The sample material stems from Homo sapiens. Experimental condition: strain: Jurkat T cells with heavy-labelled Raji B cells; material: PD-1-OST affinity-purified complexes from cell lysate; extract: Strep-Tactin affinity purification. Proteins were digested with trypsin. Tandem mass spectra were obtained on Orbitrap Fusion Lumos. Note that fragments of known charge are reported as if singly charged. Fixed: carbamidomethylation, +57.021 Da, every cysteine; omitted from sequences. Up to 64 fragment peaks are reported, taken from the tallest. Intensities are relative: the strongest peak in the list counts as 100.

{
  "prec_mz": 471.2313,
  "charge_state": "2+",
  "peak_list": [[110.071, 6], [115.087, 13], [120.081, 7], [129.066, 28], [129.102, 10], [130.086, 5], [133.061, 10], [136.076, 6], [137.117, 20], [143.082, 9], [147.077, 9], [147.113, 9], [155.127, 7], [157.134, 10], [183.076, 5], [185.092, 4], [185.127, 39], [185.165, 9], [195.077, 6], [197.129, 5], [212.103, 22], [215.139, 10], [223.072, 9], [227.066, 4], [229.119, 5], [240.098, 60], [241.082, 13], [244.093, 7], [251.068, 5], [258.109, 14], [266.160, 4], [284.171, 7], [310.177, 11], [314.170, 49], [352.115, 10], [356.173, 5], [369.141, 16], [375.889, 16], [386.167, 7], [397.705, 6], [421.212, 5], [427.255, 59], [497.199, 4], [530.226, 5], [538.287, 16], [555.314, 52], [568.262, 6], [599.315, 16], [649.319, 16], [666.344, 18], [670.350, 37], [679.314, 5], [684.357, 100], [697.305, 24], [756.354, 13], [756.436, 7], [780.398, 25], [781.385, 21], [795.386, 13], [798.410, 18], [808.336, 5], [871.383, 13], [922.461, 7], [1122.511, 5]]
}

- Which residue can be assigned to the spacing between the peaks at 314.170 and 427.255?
  Subtraction gives 113.085, which matches the residue mass of leucine or isoleucine (L/I) (113.084).

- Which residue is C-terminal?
  Arginine (R)

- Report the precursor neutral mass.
  940.448 Da [(m/z − 1.00728) × 2].

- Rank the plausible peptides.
  EQEQLER[+10.0083], probability 0.99

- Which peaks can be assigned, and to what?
  185.127 y1
314.170 y2
427.255 y3
555.314 y4
684.357 y5
258.109 b2
538.287 y4-NH3
666.344 y5-H2O
795.386 y6-NH3
397.705 y6-H2O++
240.098 b2-H2O
241.082 b2-NH3
369.141 b3-H2O
497.199 b4-H2O
386.167 QEQ internal

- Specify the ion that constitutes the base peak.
  The peak at m/z 684.357 is assigned to y5, which represents the last 5 residues (EQLER), charge 1+.

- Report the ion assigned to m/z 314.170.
  What appears at m/z 314.170 is y2, namely the last 2 residues (ER), charge 1+.

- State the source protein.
  Protein enabled homolog (ENAH, Q8N8S7), residues 187 to 193; it is shared, with other genes numbering 1.